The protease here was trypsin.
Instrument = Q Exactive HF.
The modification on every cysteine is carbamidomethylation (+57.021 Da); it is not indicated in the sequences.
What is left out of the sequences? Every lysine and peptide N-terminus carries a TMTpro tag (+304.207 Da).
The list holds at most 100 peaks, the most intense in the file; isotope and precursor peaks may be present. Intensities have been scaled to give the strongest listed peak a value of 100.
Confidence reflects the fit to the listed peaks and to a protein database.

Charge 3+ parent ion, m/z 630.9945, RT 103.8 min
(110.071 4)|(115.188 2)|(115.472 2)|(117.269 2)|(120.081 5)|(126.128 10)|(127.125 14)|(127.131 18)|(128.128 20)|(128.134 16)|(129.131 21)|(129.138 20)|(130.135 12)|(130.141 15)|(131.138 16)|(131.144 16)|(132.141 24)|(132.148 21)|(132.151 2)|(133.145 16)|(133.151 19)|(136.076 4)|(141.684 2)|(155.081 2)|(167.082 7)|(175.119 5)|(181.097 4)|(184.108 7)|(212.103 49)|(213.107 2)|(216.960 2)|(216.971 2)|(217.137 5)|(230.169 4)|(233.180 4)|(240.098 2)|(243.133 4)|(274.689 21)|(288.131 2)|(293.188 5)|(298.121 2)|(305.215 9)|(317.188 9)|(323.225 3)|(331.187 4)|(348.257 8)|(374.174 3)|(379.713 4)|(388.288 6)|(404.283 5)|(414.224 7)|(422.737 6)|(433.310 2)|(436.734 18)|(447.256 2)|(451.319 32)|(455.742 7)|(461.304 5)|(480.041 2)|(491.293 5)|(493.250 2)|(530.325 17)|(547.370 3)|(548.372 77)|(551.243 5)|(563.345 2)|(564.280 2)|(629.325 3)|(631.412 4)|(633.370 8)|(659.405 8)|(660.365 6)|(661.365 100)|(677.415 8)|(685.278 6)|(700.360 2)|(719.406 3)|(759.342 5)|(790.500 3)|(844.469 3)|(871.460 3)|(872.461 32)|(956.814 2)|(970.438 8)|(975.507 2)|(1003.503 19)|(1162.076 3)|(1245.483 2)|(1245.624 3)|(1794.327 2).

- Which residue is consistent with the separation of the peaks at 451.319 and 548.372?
  The residue matching the gap of 97.053 is proline (P), residue mass 97.053.

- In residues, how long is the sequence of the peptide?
  The peptide has 11 residues.

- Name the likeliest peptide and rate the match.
  1) GVS[+79.9663]MPNMLEPK (prob. 0.98)

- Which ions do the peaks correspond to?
  451.319 (y1); 548.372 (y2); 274.689 (y2++); 677.415 (y3); 790.500 (y4); 461.304 (b2); 759.342 (b4); 970.438 (b6); 659.405 (y3-H2O); 530.325 (b3-H3PO4); 661.365 (b4-H3PO4); 872.461 (b6-H3PO4); 1003.503 (b7-H3PO4); 1245.624 (b9-H3PO4); 433.310 (a2); 184.108 (PN-CO internal); 212.103 (PN internal); 243.133 (LE internal); 374.174 (MLE internal); 305.215 (cleaved tag); 126.128 (reporter); 127.125 (reporter); 127.131 (reporter); 128.128 (reporter); 128.134 (reporter); 129.131 (reporter); 129.138 (reporter); 130.135 (reporter); 130.141 (reporter); 131.138 (reporter); 131.144 (reporter); 132.141 (reporter); 132.148 (reporter); 132.151 (reporter); 133.145 (reporter); 133.151 (reporter); 213.107 (PN internal isotope)

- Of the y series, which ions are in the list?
  y1, y2, y3 and y4.